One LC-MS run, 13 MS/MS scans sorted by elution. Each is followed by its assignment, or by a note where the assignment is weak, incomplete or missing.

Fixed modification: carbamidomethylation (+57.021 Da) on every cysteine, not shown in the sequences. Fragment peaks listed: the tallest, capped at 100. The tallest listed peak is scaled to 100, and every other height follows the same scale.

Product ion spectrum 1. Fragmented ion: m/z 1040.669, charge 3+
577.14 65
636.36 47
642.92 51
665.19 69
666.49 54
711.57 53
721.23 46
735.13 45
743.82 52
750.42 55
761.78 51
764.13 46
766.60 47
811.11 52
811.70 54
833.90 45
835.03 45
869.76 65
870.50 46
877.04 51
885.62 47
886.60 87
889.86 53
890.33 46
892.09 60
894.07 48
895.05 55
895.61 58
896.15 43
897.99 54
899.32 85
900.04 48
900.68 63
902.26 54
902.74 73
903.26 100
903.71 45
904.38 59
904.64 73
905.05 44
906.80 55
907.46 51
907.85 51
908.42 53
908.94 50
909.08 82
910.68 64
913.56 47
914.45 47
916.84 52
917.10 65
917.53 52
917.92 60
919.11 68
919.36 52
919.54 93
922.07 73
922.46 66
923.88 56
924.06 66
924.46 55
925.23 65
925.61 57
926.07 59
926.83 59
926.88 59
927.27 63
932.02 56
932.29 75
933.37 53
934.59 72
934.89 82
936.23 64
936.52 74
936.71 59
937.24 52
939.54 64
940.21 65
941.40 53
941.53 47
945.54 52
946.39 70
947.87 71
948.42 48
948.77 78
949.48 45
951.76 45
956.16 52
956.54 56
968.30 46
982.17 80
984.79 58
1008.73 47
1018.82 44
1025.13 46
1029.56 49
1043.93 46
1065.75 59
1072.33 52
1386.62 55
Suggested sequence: unassigned

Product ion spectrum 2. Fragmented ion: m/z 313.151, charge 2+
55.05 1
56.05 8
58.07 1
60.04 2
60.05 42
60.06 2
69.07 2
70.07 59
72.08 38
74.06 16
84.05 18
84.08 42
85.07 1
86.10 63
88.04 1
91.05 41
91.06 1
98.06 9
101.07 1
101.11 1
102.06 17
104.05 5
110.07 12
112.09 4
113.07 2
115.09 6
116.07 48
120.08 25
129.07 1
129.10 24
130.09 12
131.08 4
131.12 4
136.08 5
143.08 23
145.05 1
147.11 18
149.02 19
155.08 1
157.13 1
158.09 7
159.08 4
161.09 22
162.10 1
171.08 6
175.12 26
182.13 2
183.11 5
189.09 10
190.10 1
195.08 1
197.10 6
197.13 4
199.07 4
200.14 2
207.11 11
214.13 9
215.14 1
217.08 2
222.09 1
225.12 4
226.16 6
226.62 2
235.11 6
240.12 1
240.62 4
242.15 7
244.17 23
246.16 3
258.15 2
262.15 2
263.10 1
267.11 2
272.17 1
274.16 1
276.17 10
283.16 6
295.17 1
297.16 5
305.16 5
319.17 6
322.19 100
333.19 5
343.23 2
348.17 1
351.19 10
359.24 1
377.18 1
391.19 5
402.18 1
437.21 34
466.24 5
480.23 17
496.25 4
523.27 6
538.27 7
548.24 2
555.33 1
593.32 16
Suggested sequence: unknown

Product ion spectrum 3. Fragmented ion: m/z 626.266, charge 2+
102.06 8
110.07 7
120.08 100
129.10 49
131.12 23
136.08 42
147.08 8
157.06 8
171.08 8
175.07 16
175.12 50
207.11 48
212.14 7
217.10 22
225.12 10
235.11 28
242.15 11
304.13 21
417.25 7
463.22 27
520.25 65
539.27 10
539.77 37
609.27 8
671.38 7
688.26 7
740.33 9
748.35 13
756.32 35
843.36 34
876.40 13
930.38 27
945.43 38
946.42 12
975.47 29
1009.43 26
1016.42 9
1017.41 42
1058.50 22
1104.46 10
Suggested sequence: unassigned

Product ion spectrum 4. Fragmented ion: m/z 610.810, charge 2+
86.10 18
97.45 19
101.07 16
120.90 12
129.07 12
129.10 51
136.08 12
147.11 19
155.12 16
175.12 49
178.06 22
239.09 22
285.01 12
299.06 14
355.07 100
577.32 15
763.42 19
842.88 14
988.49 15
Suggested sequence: none found

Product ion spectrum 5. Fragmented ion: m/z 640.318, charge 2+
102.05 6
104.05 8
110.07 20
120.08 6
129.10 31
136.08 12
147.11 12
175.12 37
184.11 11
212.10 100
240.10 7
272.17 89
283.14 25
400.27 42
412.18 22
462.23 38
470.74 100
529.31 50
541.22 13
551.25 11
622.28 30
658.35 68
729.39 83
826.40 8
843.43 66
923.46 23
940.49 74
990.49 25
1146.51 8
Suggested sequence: (-17.03)-QDLPNAEEKPR
Posterior probability: 99%
Elemental formula: C54H86N16O20
Marked peaks:
175.12,y1
272.17,y2
400.27,y3
529.31,y4
658.35,y5
729.39,y6
843.43,y7
940.49,y8
470.74,y8 2+
551.25,b5
622.28,b6
826.40,y7-NH3
923.46,y8-NH3
462.23,y8-NH3 2+
184.11,PN-CO internal
212.10,PN internal
283.14,PNA internal
412.18,PNAE internal
541.22,PNAEE internal
102.05,immonium E

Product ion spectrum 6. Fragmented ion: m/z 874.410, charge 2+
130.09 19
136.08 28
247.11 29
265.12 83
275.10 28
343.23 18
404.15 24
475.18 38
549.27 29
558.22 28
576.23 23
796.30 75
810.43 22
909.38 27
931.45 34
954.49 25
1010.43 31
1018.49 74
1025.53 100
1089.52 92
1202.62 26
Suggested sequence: SSQGDALASGPVETGPM(+15.99)K
Posterior probability: 90%
Elemental formula: C71H118N20O29S
Marked peaks:
549.27,y5
931.45,y9
1018.49,y10
1089.52,y11
475.18,b5
130.09,y1-NH3
810.43,y8-CH4SO
1025.53,y11-CH4SO

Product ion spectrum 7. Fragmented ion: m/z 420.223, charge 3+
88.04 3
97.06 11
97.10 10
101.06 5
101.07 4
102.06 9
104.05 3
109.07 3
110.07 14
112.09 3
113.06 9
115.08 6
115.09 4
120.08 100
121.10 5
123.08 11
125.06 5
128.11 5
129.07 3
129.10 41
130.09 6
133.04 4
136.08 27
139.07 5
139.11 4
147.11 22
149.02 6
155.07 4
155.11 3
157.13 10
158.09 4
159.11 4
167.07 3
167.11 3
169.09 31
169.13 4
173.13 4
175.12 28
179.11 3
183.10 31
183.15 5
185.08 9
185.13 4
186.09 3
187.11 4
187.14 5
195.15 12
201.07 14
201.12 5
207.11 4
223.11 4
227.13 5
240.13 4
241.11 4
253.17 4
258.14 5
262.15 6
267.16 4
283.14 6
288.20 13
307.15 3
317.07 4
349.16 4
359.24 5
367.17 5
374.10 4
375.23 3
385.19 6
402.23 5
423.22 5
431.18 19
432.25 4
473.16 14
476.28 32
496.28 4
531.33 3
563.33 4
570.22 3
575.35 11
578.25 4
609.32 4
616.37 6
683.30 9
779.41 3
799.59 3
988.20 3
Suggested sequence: none found

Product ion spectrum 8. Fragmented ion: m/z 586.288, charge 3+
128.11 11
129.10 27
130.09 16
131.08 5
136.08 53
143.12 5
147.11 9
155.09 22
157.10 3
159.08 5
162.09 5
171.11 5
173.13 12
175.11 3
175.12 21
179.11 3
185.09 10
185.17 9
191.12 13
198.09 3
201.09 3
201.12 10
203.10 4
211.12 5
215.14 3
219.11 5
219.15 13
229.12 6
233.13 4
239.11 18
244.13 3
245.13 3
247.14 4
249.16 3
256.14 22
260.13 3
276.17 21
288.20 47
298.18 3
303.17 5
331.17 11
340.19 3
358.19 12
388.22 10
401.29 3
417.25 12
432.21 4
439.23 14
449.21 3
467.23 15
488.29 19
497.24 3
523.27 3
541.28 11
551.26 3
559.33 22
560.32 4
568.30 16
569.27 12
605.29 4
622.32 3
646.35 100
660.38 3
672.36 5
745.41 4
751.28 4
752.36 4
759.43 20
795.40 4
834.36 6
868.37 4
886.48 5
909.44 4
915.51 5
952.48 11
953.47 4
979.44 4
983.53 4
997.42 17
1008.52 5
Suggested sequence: no confident match

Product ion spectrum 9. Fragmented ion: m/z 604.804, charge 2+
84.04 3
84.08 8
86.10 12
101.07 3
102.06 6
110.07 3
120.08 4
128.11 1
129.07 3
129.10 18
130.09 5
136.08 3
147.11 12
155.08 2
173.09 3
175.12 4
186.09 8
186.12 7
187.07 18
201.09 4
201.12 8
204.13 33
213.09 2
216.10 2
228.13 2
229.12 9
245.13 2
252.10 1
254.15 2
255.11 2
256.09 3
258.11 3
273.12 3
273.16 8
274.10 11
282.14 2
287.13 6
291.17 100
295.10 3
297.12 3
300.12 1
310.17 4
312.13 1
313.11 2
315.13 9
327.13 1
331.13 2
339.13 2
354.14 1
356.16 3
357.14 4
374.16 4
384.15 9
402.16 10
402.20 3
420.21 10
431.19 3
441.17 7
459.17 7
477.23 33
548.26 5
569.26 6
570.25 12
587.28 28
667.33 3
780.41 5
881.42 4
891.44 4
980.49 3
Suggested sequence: VEVTEFEDIK
Posterior probability: 40%
Marked peaks:
147.11,y1
881.42,y7
980.49,y8
229.12,b2
129.10,y1-H2O
130.09,y1-NH3
310.17,b3-H2O
201.12,a2
84.04,immonium E-H2O
84.08,immonium K-NH3
86.10,immonium L/I
102.06,immonium E
120.08,immonium F

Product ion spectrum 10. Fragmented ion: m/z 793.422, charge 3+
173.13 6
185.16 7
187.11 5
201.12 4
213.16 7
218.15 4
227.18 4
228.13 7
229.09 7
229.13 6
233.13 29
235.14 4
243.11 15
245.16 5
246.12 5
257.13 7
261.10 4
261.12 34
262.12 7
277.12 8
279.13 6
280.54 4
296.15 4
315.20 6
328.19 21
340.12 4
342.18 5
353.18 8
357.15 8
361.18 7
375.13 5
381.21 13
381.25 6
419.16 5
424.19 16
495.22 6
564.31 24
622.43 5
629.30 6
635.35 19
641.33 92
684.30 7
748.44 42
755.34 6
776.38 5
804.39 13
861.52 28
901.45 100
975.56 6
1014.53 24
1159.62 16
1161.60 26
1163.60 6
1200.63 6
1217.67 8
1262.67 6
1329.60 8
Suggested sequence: unknown

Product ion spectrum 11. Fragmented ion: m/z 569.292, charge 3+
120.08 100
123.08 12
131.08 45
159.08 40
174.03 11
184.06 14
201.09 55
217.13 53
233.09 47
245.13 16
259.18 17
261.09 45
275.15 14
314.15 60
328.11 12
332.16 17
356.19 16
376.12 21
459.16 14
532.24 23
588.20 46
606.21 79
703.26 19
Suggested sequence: unidentified

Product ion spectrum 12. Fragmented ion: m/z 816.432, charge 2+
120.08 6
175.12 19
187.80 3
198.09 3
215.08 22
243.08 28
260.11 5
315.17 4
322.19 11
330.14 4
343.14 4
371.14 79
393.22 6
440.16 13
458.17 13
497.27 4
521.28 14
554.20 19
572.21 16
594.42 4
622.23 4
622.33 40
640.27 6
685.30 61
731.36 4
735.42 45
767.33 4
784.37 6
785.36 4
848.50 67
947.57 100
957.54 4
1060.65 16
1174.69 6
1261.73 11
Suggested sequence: not identified

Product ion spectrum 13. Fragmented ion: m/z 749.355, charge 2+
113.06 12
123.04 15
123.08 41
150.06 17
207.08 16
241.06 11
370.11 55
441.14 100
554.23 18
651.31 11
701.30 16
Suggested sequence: RIDM(+15.99)SLDDFQNK
Posterior probability: 60%
Marked peaks:
651.31,y5

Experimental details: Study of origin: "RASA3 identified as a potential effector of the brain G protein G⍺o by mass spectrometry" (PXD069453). This one is from Mus musculus. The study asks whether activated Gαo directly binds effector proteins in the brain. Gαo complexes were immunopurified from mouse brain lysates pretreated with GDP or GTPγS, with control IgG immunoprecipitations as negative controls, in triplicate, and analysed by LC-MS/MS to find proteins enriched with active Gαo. Sample conditions: material: whole brain lysate immunoprecipitate; treatment: anti-Gαo IP, GDP; dose: 100 µM nucleotide; extract: gel plug in-gel tryptic digest. Digestion enzyme: trypsin. Tandem mass spectra were obtained on Q Exactive Plus.